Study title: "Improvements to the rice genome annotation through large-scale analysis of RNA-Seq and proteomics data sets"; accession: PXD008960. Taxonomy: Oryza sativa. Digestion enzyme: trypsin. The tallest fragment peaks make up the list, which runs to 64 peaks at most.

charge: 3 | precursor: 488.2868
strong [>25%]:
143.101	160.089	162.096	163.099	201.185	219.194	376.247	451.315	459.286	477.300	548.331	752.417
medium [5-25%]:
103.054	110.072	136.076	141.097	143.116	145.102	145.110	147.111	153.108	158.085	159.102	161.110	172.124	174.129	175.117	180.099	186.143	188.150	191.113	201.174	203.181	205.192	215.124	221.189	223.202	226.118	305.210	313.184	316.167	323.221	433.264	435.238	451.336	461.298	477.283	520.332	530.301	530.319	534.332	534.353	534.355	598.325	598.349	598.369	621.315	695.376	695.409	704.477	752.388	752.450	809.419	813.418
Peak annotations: 451.315 (y1), 598.349 (y2), 376.247 (b1), 548.331 (b3), 752.417 (b5), 534.353 (y2-64), 459.286 (b2-18), 530.319 (b3-18), 520.332 (a3), 305.210 (tag ion)
Hits:
  [iTRAQ8plex]-ATAFGLM[Oxidation]K[iTRAQ8plex] 99%
Modified residues: an iTRAQ 8-plex tag on the N-terminus, oxidation on M7 and an iTRAQ 8-plex tag on K8; Elemental formula: C52[13C]14H111N15[15N]2O17S; Error: -6.1 ppm; Matched intensity: 26%; Backbone bonds with an ion: 5 of 7; Stretches of unproven order: T2-A3, F4-G5